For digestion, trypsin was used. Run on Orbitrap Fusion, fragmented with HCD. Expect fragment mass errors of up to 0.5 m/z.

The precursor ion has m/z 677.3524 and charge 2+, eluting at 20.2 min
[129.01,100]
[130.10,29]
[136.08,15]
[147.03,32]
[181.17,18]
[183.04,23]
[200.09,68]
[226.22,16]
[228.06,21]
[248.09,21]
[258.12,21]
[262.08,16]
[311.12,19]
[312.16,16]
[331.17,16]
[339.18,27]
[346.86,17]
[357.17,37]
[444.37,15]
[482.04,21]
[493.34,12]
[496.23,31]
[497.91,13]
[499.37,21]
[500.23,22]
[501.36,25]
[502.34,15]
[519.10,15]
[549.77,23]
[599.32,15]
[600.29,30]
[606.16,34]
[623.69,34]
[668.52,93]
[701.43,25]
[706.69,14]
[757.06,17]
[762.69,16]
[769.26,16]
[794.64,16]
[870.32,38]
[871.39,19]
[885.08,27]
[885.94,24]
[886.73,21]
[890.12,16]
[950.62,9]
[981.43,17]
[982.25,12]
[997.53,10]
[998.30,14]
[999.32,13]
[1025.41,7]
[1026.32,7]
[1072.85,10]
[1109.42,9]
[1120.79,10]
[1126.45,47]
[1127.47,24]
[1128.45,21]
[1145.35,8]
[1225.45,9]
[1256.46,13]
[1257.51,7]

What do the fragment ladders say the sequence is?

With a charge of 2+, the precursor at m/z 677.3524 amounts to 1352.690 Da as a neutral molecule.

y ions, from the C-terminus, starting at water plus a proton (19.018):
y1 147.03: +128.01 = K/Q
y2 248.09: +101.06 = T
y(n) 519.10: +271.01 = possibly D + R
y(n) 606.16: +87.06 = S
y(n) 769.26: +163.10 = Y
y(n) 870.32: +101.06 = T
y(n) 998.30: +127.98 = K/Q
y(n) 1126.45: +128.15 = possibly K/Q, or A + G
y(n) 1225.45: +99.00 = V
Between the last y ion and the whole peptide (MH+): 128.25 = K/Q

These steps get as far as (K/Q)V[128.15 Da](K/Q)TYS[271.01 Da]T(K/Q), leaving the gaps open.

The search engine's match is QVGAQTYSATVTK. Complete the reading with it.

128.15 Da is GA, whose residues add up to 128.059.
271.01 Da is ATV, whose residues add up to 271.153.
The whole peptide comes to 1352.694 Da, against 1352.690 measured.

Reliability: near certain, 99%
Peak identities: 147.03 y1 | 248.09 y2 | 519.10 y5 | 606.16 y6 | 769.26 y7 | 870.32 y8 | 998.30 y9 | 1126.45 y11 | 1225.45 y12 | 228.06 b2 | 129.01 y1-H2O | 981.43 y9-NH3 | 1109.42 y11-NH3 | 339.18 b4-NH3 | 200.09 a2 | 668.52 precursor-H2O 2+ | 136.08 immonium Y | 871.39 y8 13C | 982.25 y9-NH3 13C | 1127.47 y11 13C